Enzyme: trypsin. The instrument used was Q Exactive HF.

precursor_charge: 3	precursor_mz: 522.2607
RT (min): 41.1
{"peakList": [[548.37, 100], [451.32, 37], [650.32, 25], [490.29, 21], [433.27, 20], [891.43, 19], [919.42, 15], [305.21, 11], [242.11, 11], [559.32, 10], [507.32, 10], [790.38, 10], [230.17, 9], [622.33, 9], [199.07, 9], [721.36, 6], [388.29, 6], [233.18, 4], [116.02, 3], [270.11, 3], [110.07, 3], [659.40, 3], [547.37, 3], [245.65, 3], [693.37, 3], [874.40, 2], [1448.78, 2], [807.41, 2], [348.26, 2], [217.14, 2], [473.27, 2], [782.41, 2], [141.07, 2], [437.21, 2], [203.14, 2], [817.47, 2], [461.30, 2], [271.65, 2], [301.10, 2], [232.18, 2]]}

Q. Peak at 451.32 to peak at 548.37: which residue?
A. They sit 97.05 apart, and that matches proline (P) (residue mass 97.05).

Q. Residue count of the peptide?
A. It contains 8 residues.

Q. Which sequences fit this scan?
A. [+304.2071]-QGC[+57.0215]AS[+79.9663]EPK[+304.2071]
Assignment confidence: 0.99

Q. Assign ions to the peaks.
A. 305.21 [tag ion]; 433.27 [b_1]; 451.32 [y_1]; 473.27 [b_2-NH3]; 490.29 [b_2]; 548.37 [y_2]; 622.33 [a_3]; 650.32 [b_3]; 659.40 [y_3-H2O]; 693.37 [a_4]; 721.36 [b_4]; 790.38 [b_5-H3PO4]; 817.47 [y_5-H3PO4]; 919.42 [b_6-H3PO4]

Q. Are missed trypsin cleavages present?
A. No missed cleavages.

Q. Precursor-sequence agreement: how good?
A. The deviation from the calculated m/z of 522.2611 is -0.7 ppm.

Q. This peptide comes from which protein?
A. Human immunodeficiency virus type I enhancer-binding protein 2 homolog (Hivep2, Q00900), residues 1493 to 1500.